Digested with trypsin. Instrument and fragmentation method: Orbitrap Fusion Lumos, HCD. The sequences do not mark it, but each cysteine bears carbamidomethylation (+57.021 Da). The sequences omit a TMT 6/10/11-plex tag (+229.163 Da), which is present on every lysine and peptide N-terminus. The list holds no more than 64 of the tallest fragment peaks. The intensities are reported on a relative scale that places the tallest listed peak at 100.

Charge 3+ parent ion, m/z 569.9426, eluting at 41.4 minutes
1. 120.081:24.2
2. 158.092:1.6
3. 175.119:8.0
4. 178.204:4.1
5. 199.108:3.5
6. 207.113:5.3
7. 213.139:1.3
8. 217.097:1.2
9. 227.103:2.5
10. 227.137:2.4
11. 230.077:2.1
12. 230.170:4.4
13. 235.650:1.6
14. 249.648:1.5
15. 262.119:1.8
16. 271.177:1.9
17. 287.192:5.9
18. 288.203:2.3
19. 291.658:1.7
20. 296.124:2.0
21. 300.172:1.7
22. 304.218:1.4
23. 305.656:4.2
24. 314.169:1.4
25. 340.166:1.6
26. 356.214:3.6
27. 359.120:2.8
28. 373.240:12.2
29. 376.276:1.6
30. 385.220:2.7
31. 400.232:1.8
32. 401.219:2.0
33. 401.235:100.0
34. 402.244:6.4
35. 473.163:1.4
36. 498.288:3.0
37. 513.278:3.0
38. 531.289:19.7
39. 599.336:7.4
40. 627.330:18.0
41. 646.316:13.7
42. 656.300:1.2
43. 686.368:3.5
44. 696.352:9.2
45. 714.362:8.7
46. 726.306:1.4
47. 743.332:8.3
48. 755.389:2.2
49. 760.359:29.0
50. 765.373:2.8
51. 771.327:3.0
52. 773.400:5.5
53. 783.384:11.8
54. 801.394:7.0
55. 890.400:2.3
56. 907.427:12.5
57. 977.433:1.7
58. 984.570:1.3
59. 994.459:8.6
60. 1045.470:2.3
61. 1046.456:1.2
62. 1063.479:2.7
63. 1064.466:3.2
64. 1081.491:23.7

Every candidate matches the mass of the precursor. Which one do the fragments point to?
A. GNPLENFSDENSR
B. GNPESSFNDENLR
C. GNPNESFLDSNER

Result: B, GNPESSFNDENLR.

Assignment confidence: confident, 99%
Fragment annotation:
401.235 b2
760.359 y6
120.081 imm(F)
1081.491 y9
531.289 y4
627.330 b4
646.316 y5
907.427 y7
373.240 a2
783.384 b6-H2O
696.352 b5-H2O
714.362 b5
994.459 y8
743.332 y6-NH3
175.119 y1
599.336 a4
801.394 b6
402.244 y3
287.192 b1
773.400 a6
230.170 intact tag
199.108 int. PE-CO
686.368 a5
1064.466 y9-NH3
498.288 b3
513.278 y4-H2O
359.120 int. NDE
1063.479 y9-H2O
385.220 y3-NH3
227.103 int. PE
288.203 y2
890.400 y7-NH3
1045.470 b8-NH3
230.077 int. ND
271.177 y2-NH3
262.119 int. FN
977.433 y8-NH3
158.092 y1-NH3
473.163 int. NDEN